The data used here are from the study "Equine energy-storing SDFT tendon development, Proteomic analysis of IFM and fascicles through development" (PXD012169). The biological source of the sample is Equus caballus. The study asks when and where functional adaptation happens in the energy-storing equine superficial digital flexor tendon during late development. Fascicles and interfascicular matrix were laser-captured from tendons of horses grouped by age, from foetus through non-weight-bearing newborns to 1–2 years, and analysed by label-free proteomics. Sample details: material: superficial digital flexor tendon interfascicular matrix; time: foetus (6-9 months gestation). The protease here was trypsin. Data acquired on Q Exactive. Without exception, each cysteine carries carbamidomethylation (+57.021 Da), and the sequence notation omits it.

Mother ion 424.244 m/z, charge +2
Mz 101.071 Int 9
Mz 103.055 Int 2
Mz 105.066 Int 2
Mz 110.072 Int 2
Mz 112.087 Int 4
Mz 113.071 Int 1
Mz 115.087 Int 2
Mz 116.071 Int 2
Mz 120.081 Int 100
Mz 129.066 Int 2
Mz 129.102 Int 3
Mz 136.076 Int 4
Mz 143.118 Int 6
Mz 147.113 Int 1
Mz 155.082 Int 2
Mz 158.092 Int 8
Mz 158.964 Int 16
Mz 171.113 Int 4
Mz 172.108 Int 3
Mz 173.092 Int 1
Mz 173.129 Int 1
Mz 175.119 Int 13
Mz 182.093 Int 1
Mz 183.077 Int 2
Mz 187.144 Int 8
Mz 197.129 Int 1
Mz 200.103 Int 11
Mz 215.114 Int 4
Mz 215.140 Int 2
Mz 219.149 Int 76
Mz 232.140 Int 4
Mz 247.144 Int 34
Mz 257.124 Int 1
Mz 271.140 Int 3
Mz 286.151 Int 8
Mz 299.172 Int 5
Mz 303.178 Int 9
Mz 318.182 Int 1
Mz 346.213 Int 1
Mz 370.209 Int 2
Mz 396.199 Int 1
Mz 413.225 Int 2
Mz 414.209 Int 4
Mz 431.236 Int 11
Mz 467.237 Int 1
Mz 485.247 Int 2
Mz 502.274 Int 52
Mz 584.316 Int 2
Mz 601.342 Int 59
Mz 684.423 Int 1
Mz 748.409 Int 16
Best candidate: VFVAQAGR (secure, 99%)
PTMs: none | Calculated mass: 846.4712 Da | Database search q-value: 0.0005 | Observed mass: 846.473 Da | Order not fixed by the main ion series: none
What each peak is:
Mz 101.071 Int 9 = Imm-Q
Mz 103.055 Int 2 = n/a
Mz 105.066 Int 2 = n/a
Mz 110.072 Int 2 = n/a
Mz 112.087 Int 4 = Imm-R-NH3
Mz 113.071 Int 1 = n/a
Mz 115.087 Int 2 = n/a
Mz 116.071 Int 2 = n/a
Mz 120.081 Int 100 = Imm-F
Mz 129.066 Int 2 = int(AG)
Mz 129.102 Int 3 = n/a
Mz 136.076 Int 4 = n/a
Mz 143.118 Int 6 = int(VA-CO)
Mz 147.113 Int 1 = n/a
Mz 155.082 Int 2 = n/a
Mz 158.092 Int 8 = y1-NH3
Mz 158.964 Int 16 = n/a
Mz 171.113 Int 4 = int(VA)
Mz 172.108 Int 3 = int(AQ-CO)
Mz 173.092 Int 1 = n/a
Mz 173.129 Int 1 = n/a
Mz 175.119 Int 13 = y1
Mz 182.093 Int 1 = n/a
Mz 183.077 Int 2 = n/a
Mz 187.144 Int 8 = n/a
Mz 197.129 Int 1 = n/a
Mz 200.103 Int 11 = int(AQ)
Mz 215.114 Int 4 = y2-NH3
Mz 215.140 Int 2 = n/a
Mz 219.149 Int 76 = a2
Mz 232.140 Int 4 = y2
Mz 247.144 Int 34 = b2
Mz 257.124 Int 1 = int(QAG)
Mz 271.140 Int 3 = int(AQA)
Mz 286.151 Int 8 = y3-NH3
Mz 299.172 Int 5 = int(VAQ)
Mz 303.178 Int 9 = y3
Mz 318.182 Int 1 = int(FVA)
Mz 346.213 Int 1 = b3
Mz 370.209 Int 2 = int(VAQA)
Mz 396.199 Int 1 = n/a
Mz 413.225 Int 2 = y4-H2O
Mz 414.209 Int 4 = y4-NH3
Mz 431.236 Int 11 = y4
Mz 467.237 Int 1 = n/a
Mz 485.247 Int 2 = y5-NH3
Mz 502.274 Int 52 = y5
Mz 584.316 Int 2 = y6-NH3
Mz 601.342 Int 59 = y6
Mz 684.423 Int 1 = n/a
Mz 748.409 Int 16 = y7